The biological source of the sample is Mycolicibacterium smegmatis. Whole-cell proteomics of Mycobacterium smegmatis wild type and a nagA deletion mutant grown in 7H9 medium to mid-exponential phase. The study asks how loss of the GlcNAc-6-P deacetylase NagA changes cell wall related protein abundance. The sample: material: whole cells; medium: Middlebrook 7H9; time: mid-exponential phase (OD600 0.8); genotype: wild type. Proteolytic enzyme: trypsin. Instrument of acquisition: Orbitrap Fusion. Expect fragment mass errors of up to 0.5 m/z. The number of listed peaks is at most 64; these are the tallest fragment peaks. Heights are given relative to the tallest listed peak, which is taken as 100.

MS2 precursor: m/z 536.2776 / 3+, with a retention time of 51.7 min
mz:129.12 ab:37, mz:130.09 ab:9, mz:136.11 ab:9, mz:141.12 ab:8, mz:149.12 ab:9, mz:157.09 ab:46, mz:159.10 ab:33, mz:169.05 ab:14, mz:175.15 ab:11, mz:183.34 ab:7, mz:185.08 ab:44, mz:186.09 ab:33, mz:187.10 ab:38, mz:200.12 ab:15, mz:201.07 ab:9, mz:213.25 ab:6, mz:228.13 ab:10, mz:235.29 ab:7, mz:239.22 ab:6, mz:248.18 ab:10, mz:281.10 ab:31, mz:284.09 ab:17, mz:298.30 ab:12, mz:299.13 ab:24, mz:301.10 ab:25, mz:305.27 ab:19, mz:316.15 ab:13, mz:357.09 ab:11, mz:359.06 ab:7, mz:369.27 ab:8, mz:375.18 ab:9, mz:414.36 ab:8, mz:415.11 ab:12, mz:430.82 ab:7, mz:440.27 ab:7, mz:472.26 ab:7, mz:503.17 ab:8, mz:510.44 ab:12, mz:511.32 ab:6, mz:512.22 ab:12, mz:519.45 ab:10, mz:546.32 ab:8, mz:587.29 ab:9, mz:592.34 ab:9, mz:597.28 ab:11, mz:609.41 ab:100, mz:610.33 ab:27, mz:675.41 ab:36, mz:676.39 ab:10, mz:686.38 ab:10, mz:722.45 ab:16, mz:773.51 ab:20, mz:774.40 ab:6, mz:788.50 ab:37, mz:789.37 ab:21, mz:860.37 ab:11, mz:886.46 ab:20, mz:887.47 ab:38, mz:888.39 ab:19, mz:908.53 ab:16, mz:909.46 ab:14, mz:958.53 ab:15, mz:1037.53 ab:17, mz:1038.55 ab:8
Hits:
1. DANIGVEGEIPHVTR, probability 99%
Mods: none | Formula: C68H111N21O24 | Calculated monoisotopic mass: 1605.8111 Da | Error: -0.1 ppm | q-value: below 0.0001 | From protein: Linear gramicidin synthetase subunit D (mps2, Q3L891) | Species: Mycolicibacterium smegmatis | Precursor neutral mass: 1605.811 Da | Residues whose order the peaks leave open: D1-A2, G5-V6, G8-E9, V13-T14
Marked peaks:
609.41	y5
157.09	y1-H2O
187.10	b2
159.10	a2
610.33	y5 isotope
301.10	b3
305.27	y5++
284.09	b3-NH3
1037.53	y9
908.53	y8
722.45	y6
169.05	b2-H2O
510.44	y9-H2O++
512.22	y4
175.15	y1
597.28	y11++
519.45	y9++
375.18	y3
592.34	y5-NH3
414.36	b4
1038.55	y9 isotope